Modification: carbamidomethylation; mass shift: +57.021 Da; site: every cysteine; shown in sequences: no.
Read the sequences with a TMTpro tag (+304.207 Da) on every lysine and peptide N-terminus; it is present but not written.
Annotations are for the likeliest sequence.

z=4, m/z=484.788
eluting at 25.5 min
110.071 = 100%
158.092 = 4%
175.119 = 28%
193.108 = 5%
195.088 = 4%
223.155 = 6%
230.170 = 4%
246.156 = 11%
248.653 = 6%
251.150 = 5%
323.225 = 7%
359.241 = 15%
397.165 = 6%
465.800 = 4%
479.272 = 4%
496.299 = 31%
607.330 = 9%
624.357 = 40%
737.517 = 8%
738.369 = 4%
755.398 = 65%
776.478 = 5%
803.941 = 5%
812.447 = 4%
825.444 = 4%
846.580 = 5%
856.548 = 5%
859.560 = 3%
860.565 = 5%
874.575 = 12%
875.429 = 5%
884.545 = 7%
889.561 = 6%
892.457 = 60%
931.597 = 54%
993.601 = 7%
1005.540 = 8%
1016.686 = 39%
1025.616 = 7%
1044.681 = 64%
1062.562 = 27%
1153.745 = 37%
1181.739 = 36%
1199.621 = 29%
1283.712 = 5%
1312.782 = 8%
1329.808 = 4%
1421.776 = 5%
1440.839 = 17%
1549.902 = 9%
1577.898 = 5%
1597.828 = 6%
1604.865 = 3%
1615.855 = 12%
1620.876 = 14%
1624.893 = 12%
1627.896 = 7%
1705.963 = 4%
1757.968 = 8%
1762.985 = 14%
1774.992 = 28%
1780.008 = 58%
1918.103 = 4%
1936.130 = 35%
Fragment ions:
* 175.119 = y(1) +R
* 246.156 = y(2) +A
* 359.241 = y(3) +I
* 496.299 = y(4) +H
* 248.653 = y(4)++
* 624.357 = y(5) +Q
* 755.398 = y(6) +M
* 892.457 = y(7) +H
* 1005.540 = y(8) +I
* 1062.562 = y(9) +G
* 1199.621 = y(10) +H
* 737.517 = b(1) +K
* 874.575 = b(2) +H
* 931.597 = b(3) +G
* 1044.681 = b(4) +I
* 1181.739 = b(5) +H
* 1312.782 = b(6) +M
* 1440.839 = b(7) +Q
* 1577.898 = b(8) +H
* 158.092 = y(1)-NH3
* 479.272 = y(4)-NH3
* 607.330 = y(5)-NH3
* 738.369 = y(6)-NH3
* 875.429 = y(7)-NH3
* 846.580 = a(2)
* 1016.686 = a(4)
* 1153.745 = a(5)
* 1549.902 = a(8)
* 1936.130 = p
* 195.088 = internal-HG
* 223.155 = internal-IH-CO
* 251.150 = internal-IH
* 397.165 = internal-HMQ
* 110.071 = imm H
Potential peptides:
  KHGIHMQHIAR (0.99)
Modifications: only the fixed ones; Formula: C73[13C]14H144N24[15N]4O19S; Bond coverage: 10 of 10; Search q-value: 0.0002; From protein: Low molecular weight phosphotyrosine protein phosphatase (Acp1, P41498); Species: Rattus norvegicus

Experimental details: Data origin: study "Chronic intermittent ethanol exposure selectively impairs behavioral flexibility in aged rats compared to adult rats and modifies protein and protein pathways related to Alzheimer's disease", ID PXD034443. Derived from Rattus norvegicus. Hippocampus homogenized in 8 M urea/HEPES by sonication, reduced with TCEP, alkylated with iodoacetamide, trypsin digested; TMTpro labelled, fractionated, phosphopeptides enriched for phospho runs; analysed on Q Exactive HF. Experimental condition: material: hippocampus; time: young adult (8 weeks old at start); tmt mix: ethanol gavage and water gavage rats; fraction: 16. The digestion used trypsin. The spectra were recorded on Q Exactive HF.